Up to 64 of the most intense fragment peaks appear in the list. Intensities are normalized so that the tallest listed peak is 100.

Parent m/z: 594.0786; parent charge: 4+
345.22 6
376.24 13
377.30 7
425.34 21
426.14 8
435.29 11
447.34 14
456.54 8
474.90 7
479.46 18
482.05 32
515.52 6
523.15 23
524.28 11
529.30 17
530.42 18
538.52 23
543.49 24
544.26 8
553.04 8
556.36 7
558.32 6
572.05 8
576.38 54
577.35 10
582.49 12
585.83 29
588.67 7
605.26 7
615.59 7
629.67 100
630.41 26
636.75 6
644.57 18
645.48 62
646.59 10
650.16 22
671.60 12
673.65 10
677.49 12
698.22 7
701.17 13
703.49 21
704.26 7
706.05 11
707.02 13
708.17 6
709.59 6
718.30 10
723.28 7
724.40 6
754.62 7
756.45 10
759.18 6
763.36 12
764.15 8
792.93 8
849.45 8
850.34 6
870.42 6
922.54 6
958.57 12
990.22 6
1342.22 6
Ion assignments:
345.22: y3
530.42: y5
718.30: y7
479.46: y10++
543.49: y12++
650.16: y14++
763.36: y16++
849.45: b6
425.34: b6++
482.05: b7++
538.52: b8++
673.65: b11++
792.93: b14++
922.54: b17++
Proposed peptide: (+229.16)-SNFSLAILNVGAPAAGMNAAVR [90%]
PTMs: a TMT 6/10/11-plex tag on the N-terminus
Mass error: +0.7 ppm
Backbone bonds with an ion: 10 of 21
Neutral mass: 2372.285 Da
Order not fixed by the main ion series: S1-A6, N9-V10, P13-A14, G16-M17, N18-A19, A20-R22

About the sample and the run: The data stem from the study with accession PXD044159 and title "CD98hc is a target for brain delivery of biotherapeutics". The sample under study is from Homo sapiens. Proteolysis was carried out with trypsin. Run on Orbitrap Fusion, fragmented with CID. Expect fragment mass errors of up to 0.5 m/z.